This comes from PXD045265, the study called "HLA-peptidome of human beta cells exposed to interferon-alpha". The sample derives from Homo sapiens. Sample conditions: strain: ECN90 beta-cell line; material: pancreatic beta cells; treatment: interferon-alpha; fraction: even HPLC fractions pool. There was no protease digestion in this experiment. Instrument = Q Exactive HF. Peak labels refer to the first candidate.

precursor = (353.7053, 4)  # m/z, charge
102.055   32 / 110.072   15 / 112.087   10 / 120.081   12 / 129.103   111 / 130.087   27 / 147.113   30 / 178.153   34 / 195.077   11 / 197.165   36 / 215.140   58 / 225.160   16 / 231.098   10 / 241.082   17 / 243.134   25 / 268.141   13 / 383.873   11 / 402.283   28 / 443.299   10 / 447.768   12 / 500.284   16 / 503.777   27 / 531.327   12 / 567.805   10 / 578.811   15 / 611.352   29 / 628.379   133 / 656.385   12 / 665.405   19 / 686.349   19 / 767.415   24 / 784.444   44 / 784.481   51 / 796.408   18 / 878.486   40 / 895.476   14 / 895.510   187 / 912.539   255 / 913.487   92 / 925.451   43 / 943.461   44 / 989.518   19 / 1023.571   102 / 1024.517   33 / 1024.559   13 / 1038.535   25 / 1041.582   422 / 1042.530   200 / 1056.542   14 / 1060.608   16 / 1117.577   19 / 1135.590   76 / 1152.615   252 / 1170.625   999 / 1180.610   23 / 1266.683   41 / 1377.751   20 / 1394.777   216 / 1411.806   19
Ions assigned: {"147.113": "y1", "402.283": "y3", "531.327": "y4", "628.379": "y5", "784.481": "y6", "912.539": "y7", "1041.582": "y8", "1170.625": "y9", "129.103": "y1-H2O", "130.087": "y1-NH3", "611.352": "y5-NH3", "895.510": "y7-NH3", "447.768": "y7-H2O++", "1023.571": "y8-H2O", "1024.559": "y8-NH3", "1152.615": "y9-H2O", "1266.683": "y10-NH3", "225.160": "b2-NH3", "1411.806": "p", "215.140": "internal-LE-CO", "243.134": "internal-LE", "102.055": "immonium E", "112.087": "immonium R-NH3"}
Candidate peptides:
* KLEEQRPERVK | 99%
Formula: C60H106N20O19
Monoisotopic mass: 1410.7943 Da
Precursor error: -1.6 ppm
Intensity explained: 69%
Stretches of unproven order: K1-L2, R9-V10